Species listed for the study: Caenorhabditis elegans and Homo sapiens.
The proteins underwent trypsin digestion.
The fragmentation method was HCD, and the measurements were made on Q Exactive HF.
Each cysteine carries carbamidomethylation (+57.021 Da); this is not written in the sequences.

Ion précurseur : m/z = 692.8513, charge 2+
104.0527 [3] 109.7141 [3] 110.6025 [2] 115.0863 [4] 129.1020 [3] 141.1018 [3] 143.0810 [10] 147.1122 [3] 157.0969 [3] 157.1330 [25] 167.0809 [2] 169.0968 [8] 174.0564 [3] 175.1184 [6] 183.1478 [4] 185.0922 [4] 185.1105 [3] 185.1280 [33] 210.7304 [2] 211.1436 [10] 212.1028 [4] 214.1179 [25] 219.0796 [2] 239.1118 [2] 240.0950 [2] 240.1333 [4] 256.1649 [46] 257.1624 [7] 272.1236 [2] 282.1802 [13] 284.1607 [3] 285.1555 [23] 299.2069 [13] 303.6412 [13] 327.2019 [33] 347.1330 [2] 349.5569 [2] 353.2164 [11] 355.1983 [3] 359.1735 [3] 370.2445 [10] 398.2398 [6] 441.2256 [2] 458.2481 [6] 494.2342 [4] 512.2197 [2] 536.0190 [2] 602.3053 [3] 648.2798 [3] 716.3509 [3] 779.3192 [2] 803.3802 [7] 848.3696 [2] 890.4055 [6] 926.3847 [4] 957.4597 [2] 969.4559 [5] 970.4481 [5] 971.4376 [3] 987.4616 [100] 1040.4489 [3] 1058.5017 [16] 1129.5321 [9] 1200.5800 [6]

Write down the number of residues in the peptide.
14 amino acid residues.

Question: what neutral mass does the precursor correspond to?
The neutral mass is 1383.688 Da, from (m/z − 1.00728) × 2.

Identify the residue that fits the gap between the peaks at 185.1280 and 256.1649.
Gap: 71.0369 | Match: alanine (A) | Residue mass: 71.0371

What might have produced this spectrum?
ALAAAPSSNGSPWR (confidence 99%)

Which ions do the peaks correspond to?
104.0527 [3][?] 109.7141 [3][?] 110.6025 [2][?] 115.0863 [4][AA-CO internal] 129.1020 [3][?] 141.1018 [3][AP-CO internal] 143.0810 [10][AA internal] 147.1122 [3][?] 157.0969 [3][PS-CO internal] 157.1330 [25][a_2+] 167.0809 [2][PS-H2O internal] 169.0968 [8][AP internal] 174.0564 [3][?] 175.1184 [6][y_1+] 183.1478 [4][?] 185.0922 [4][PS internal] 185.1105 [3][?] 185.1280 [33][b_2+] 210.7304 [2][?] 211.1436 [10][?] 212.1028 [4][?] 214.1179 [25][AAA internal] 219.0796 [2][?] 239.1118 [2][?] 240.0950 [2][?] 240.1333 [4][AAP internal] 256.1649 [46][b_3+] 257.1624 [7][?] 272.1236 [2][PSS internal] 282.1802 [13][?] 284.1607 [3][?] 285.1555 [23][?] 299.2069 [13][a_4+] 303.6412 [13][?] 327.2019 [33][b_4+] 347.1330 [2][?] 349.5569 [2][?] 353.2164 [11][?] 355.1983 [3][?] 359.1735 [3][?] 370.2445 [10][a_5+] 398.2398 [6][b_5+] 441.2256 [2][y_3-NH3+] 458.2481 [6][y_3+] 494.2342 [4][y_9++] 512.2197 [2][?] 536.0190 [2][?] 602.3053 [3][y_5+] 648.2798 [3][?] 716.3509 [3][y_6+] 779.3192 [2][?] 803.3802 [7][y_7+] 848.3696 [2][?] 890.4055 [6][y_8+] 926.3847 [4][?] 957.4597 [2][?] 969.4559 [5][y_9-H2O+] 970.4481 [5][y_9-NH3+] 971.4376 [3][?] 987.4616 [100][y_9+] 1040.4489 [3][?] 1058.5017 [16][y_10+] 1129.5321 [9][y_11+] 1200.5800 [6][y_12+]

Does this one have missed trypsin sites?
There are none.